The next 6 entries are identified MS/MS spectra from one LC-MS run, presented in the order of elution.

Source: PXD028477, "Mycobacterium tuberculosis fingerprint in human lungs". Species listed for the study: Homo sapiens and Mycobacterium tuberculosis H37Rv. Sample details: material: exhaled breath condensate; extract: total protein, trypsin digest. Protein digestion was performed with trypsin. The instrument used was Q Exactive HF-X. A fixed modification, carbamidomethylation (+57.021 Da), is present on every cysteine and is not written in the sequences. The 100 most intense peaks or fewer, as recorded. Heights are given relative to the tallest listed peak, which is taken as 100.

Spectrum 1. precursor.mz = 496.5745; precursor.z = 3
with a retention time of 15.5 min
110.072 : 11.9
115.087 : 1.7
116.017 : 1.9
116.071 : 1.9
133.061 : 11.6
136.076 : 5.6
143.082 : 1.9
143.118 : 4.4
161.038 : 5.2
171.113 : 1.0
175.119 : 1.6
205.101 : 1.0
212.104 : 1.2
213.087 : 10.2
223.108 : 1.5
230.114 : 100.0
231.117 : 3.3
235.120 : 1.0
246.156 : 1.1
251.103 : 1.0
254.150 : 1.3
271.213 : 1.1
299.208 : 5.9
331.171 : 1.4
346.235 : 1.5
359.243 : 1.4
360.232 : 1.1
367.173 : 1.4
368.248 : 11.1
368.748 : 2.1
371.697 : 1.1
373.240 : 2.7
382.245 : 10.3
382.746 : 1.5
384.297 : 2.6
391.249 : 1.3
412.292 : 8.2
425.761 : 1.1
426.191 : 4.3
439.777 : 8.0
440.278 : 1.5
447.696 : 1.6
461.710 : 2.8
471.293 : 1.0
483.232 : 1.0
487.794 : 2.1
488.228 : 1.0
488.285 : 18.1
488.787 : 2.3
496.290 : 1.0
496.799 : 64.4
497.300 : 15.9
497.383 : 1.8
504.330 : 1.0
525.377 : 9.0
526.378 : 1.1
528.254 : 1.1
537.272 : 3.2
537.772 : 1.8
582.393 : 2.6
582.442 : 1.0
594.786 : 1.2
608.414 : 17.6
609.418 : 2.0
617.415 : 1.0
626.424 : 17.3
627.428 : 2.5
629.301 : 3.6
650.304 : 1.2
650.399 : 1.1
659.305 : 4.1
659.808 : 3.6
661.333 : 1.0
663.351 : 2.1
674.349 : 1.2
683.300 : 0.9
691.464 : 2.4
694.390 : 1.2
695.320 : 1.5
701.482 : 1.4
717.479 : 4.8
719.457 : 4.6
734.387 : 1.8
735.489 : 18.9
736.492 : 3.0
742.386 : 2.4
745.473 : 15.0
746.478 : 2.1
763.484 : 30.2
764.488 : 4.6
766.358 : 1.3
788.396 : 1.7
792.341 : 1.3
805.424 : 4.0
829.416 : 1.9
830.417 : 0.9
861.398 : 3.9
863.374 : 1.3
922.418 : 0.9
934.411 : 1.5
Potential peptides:
  AVEDQRDGELEAR (prob. 90%)
Molecular formula: C59H98N20O25
Matched intensity: 8%
Backbone bonds with an ion: 7 of 12
From protein: DNA-directed RNA polymerase subunit beta' (rpoC, P9WGY7)
Precursor neutral mass: 1486.702 Da
Marked peaks: 488.285 is y4, 143.118 is a2, 659.305 is y11^2, 659.808 is y11^2+i, 537.272 is y9^2, 537.772 is y9^2+i, 175.119 is y1, 650.304 is y11-H2O^2, 674.349 is y6, 594.786 is y10^2, 246.156 is y2, 171.113 is b2

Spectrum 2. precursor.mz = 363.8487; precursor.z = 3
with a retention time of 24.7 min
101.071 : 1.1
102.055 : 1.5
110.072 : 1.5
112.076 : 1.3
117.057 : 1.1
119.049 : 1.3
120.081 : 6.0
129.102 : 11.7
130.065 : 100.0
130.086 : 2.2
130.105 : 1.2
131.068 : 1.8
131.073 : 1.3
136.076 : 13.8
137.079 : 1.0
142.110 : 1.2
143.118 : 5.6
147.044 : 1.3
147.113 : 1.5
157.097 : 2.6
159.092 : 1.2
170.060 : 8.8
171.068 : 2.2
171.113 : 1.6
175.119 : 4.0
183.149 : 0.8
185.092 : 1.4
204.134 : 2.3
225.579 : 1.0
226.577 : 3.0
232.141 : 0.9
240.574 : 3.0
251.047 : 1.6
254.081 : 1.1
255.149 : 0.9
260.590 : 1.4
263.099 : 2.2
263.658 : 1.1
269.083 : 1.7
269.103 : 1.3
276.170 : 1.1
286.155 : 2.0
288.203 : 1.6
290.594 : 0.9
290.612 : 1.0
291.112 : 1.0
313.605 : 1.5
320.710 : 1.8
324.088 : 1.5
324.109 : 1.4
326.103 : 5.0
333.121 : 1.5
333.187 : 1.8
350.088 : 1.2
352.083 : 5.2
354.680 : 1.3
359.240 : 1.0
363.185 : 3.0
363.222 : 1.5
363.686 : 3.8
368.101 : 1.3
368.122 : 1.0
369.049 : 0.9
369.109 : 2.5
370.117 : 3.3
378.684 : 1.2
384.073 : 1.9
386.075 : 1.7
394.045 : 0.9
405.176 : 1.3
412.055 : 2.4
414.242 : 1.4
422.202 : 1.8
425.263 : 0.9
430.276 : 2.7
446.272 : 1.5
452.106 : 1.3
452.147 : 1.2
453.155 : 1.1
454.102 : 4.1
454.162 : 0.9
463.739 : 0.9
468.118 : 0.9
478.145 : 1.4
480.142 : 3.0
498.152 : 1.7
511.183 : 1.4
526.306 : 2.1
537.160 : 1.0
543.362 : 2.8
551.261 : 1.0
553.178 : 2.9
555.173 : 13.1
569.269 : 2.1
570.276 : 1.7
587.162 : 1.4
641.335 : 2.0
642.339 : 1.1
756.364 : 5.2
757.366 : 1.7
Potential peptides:
  YGLDDTHLR (prob. 90%)
Molecular formula: C47H72N14O16
Matched intensity: 12%
Backbone bonds with an ion: 7 of 8
From protein: Possible lipid carrier protein or keto acyl-CoA thiolase (Rv0914c, I6XWJ8)
Precursor neutral mass: 1088.524 Da
Marked peaks: 136.076 is Y immonium, 756.364 is y6, 175.119 is y1, 526.306 is y4, 641.335 is y5, 757.366 is y6+i, 288.203 is y2, 110.072 is H immonium, 378.684 is y6^2, 263.658 is y4^2, 642.339 is y5+i, 137.079 is Y immonium+i, 463.739 is y8^2, 255.149 is y4-NH3^2, 425.263 is y3

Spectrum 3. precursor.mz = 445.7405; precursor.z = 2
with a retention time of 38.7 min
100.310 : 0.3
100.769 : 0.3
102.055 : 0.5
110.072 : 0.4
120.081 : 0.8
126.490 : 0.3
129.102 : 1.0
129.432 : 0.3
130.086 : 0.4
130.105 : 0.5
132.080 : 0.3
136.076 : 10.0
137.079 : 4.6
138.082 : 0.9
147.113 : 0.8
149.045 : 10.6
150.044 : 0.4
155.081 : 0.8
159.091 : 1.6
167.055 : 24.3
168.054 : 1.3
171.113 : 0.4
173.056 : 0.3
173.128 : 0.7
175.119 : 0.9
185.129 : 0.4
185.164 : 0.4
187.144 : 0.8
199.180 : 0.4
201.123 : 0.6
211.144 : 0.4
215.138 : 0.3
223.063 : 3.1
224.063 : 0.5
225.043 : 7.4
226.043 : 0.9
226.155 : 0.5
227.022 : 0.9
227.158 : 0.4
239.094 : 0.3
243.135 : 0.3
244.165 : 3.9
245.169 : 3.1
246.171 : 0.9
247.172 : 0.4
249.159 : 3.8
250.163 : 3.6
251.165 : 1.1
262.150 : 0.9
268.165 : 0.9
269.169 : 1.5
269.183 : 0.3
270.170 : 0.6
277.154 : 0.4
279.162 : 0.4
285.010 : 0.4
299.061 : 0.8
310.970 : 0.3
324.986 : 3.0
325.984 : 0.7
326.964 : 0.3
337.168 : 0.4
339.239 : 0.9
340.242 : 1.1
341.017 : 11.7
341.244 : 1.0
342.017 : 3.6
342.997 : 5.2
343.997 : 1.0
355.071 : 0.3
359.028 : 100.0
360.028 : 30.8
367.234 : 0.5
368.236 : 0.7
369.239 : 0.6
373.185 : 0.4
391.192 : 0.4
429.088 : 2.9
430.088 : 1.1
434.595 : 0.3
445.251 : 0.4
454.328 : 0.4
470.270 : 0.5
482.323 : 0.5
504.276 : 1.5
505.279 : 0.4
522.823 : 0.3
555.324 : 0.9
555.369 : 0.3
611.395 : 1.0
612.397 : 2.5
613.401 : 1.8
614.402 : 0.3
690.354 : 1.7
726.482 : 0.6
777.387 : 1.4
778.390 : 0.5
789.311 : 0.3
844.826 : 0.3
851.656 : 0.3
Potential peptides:
  LSWLDTR (prob. 90%)
Molecular formula: C40H63N11O12
Matched intensity: 4%
Backbone bonds with an ion: 5 of 6
From protein: Ligand-gated cation channel ZACN (ZACN, Q401N2)
Precursor neutral mass: 889.466 Da
Marked peaks: 690.354 is y5, 159.091 is W immonium, 504.276 is y4, 777.387 is y6, 175.119 is y1, 173.128 is a2, 201.123 is b2, 778.390 is y6+i, 391.192 is y3, 337.168 is y5-NH3^2, 505.279 is y4+i, 373.185 is y3-H2O

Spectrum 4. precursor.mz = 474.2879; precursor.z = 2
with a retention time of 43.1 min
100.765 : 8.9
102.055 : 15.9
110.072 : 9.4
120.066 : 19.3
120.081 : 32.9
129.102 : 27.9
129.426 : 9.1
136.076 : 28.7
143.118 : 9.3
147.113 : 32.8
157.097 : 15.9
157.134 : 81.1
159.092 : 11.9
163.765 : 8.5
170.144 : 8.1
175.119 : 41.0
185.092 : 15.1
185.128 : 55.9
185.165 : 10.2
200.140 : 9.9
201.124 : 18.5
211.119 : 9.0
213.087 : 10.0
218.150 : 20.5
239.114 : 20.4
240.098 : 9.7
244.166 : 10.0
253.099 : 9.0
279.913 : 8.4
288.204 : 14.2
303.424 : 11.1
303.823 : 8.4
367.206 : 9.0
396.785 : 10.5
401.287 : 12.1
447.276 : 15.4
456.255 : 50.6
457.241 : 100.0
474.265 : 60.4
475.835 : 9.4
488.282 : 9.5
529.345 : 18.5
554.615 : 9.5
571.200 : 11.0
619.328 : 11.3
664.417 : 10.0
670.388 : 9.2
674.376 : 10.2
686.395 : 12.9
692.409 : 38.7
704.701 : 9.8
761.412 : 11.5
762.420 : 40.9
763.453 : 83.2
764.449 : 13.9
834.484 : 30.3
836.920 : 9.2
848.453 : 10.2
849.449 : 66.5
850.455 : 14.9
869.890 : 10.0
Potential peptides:
  LAAYQLLR (prob. 99%)
Molecular formula: C44H74N12O11
Matched intensity: 31%
Backbone bonds with an ion: 7 of 7
From protein: DNA replication and repair protein RecF (recF, P9WHI9)
Precursor neutral mass: 946.561 Da
Marked peaks: 763.453 is y6, 157.134 is a2, 185.128 is b2, 175.119 is y1, 692.409 is y5, 834.484 is y7, 136.076 is Y immonium, 529.345 is y4, 288.204 is y2, 401.287 is y3

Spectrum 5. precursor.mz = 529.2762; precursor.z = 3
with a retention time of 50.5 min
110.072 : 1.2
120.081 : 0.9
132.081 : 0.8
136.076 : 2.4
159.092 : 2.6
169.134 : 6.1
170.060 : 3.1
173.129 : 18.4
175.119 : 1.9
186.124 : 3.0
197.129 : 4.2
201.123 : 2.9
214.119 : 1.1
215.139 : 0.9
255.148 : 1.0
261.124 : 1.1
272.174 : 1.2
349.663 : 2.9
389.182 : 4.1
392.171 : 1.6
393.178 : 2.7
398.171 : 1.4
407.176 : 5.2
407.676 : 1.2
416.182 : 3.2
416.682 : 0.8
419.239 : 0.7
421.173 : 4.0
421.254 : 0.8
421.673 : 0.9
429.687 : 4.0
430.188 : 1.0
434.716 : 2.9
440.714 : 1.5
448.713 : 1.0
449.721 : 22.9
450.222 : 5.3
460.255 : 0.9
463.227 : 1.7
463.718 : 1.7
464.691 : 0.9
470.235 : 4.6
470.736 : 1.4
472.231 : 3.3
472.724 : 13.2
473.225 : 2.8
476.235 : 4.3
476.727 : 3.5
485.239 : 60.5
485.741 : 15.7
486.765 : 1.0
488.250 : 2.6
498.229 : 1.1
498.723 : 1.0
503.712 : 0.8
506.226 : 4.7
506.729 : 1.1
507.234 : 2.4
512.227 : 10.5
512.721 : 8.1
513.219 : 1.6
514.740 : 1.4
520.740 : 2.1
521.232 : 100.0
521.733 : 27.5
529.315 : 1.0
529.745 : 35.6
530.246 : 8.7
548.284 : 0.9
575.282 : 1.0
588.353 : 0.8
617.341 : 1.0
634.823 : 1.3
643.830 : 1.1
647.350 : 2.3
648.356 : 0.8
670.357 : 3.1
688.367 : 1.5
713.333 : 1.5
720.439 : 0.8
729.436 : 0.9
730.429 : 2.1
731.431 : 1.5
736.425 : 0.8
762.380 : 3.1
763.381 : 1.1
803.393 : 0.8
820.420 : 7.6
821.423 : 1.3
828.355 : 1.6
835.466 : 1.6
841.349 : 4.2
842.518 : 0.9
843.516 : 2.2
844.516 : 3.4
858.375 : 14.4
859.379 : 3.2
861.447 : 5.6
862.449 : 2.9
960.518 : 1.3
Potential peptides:
  WLENAHDSLVVFR (prob. 90%)
Molecular formula: C73H108N20O20
Matched intensity: 3%
Backbone bonds with an ion: 6 of 12
From protein: carbonic anhydrase (Rv3273, P96878)
Precursor neutral mass: 1584.807 Da
Marked peaks: 159.092 is W immonium, 175.119 is y1, 835.466 is y7, 634.823 is y11-H2O^2, 272.174 is a2, 110.072 is H immonium, 643.830 is y11^2, 486.765 is y8^2, 120.081 is F immonium, 720.439 is y6, 421.254 is y3

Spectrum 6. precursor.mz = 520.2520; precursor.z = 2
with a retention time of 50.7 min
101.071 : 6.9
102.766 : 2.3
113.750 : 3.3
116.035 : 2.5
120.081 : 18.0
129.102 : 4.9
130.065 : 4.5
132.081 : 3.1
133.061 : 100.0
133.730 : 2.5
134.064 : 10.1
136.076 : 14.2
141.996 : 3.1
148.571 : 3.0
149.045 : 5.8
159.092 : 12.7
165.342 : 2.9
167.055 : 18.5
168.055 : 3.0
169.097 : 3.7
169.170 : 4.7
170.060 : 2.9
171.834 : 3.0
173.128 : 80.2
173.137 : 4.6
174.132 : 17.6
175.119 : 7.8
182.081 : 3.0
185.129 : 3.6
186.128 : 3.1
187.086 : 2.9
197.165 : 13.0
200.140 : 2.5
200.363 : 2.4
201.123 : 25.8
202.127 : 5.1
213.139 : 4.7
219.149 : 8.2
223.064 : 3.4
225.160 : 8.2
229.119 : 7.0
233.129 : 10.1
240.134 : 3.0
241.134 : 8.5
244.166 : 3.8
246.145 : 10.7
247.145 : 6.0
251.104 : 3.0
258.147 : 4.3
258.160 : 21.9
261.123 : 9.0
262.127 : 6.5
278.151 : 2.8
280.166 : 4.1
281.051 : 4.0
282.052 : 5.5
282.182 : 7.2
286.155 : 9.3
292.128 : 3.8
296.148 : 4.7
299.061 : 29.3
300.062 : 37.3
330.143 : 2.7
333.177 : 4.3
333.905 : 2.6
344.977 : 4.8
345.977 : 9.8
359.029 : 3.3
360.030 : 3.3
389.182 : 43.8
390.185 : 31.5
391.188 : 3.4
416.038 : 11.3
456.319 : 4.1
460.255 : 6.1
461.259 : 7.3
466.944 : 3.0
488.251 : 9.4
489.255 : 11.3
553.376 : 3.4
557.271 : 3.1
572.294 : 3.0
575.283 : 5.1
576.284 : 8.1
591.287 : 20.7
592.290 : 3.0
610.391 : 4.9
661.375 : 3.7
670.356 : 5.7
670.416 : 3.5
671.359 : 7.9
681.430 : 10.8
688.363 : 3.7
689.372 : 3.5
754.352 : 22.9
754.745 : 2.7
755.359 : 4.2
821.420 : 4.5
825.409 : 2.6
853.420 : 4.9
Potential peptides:
  WVYPFGDR (prob. 95%)
Molecular formula: C51H66N12O12
Matched intensity: 16%
Backbone bonds with an ion: 4 of 7
From protein: Zinc chaperone Rv0106 (Rv0106, P9WPI5)
Precursor neutral mass: 1038.489 Da
Marked peaks: 754.352 is y6, 258.160 is a2, 591.287 is y5, 120.081 is F immonium, 136.076 is Y immonium, 159.092 is W immonium, 286.155 is b2, 175.119 is y1, 853.420 is y7, 296.148 is y5^2, 755.359 is y6+i, 592.290 is y5+i, 330.143 is y3-NH3